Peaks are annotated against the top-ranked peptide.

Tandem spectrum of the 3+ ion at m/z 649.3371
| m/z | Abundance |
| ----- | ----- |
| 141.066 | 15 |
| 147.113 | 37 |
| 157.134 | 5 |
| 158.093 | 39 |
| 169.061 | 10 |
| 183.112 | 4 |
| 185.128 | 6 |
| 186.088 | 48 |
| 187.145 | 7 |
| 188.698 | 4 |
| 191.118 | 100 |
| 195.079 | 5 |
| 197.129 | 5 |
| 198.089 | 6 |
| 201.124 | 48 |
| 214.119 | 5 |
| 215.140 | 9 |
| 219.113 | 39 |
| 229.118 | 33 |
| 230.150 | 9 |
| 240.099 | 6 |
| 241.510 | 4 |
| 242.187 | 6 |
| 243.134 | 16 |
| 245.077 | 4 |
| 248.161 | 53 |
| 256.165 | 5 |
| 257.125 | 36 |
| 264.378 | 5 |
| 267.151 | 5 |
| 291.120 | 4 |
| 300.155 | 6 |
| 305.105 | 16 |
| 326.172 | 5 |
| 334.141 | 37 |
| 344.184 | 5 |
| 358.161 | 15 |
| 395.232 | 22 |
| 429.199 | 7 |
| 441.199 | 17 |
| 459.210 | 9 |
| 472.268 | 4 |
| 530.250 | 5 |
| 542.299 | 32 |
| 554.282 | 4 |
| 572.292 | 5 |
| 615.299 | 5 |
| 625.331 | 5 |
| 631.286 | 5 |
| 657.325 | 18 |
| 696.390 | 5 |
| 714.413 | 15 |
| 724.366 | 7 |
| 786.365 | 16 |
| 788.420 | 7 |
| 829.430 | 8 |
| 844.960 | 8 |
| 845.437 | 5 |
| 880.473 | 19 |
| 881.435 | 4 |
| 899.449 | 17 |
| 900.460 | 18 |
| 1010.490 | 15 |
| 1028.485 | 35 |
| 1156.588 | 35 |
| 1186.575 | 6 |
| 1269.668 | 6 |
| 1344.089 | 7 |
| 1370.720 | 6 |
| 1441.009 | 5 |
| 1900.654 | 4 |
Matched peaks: 147.113 y1; 187.145 TL-CO internal; 191.118 a2; 197.129 TL-H2O internal; 201.124 DL-CO internal; 215.140 TL internal; 219.113 b2; 229.118 DL internal; 230.150 y2-H2O; 242.187 LK internal; 243.134 LE internal; 245.077 ED internal; 248.161 y2; 300.155 ADL internal; 326.172 LET-H2O internal; 334.141 b3; 344.184 LET internal; 358.161 DLE internal; 395.232 y3; 429.199 ADLE internal; 459.210 DLET internal; 542.299 y4; 572.292 b10-NH3(2+); 657.325 y5; 786.365 y6; 881.435 y7-H2O; 899.449 y7; 1010.490 y8-H2O; 1028.485 y8; 1156.588 y9; 1269.668 y10; 1370.720 y11
Possible sequences:
  FADLETLKEIEDFFTK (confidence 90%)
Mods: none
Elemental formula: C91H136N18O29
Theoretical neutral mass: 1944.9721 Da
Precursor mass error: +8.9 ppm
Intensity explained: 63%
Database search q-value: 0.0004
Protein match: Leukotriene A-4 hydrolase homolog (SMACR_09169, A0A8S9A0X3)
Precursor neutral mass: 1944.989 Da

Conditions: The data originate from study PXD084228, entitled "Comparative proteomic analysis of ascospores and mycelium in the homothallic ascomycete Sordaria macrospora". Organism: Sordaria macrospora. Sample details: genotype: wild type; medium: SWG medium. Proteolysis was carried out with trypsin. Data were collected with HCD fragmentation on Q Exactive HF.